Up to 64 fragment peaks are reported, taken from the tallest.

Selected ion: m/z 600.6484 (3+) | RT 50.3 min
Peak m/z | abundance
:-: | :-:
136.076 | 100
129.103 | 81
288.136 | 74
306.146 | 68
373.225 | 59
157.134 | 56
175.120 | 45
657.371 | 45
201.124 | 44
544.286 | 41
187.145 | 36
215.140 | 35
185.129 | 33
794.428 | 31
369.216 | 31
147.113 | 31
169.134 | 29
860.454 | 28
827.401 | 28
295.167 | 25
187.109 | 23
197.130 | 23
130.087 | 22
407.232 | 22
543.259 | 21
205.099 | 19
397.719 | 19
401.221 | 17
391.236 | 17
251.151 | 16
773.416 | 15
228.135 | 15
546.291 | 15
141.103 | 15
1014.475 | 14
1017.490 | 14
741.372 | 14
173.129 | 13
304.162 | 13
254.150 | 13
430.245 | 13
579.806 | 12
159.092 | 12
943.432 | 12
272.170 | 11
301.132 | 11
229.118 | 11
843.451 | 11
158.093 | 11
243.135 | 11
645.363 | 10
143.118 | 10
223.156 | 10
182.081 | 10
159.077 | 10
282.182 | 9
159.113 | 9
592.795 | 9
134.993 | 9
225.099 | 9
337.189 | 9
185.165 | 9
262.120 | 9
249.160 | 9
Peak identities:
- 175.12: y1 +R
- 304.16: y2 +E
- 546.29: y4 +IE
- 645.36: y5 +V
- 773.42: y7 +GA
- 860.45: y8 +S
- 827.40: b7
- 158.09: y1-17
Rank 1: QRLEGQDISGAVIEER - 90%
Molecular formula: C74H126N24O28
Backbone bonds with an ion: 7 of 15
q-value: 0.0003
Precursor neutral mass: 1798.923 Da

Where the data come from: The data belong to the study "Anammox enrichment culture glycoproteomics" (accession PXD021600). The study's record names Candidatus Kuenenia stuttgartensis and Candidatus Brocadia sapporoensis. The proteins underwent trypsin digestion. Instrument = Q Exactive; fragmentation = HCD.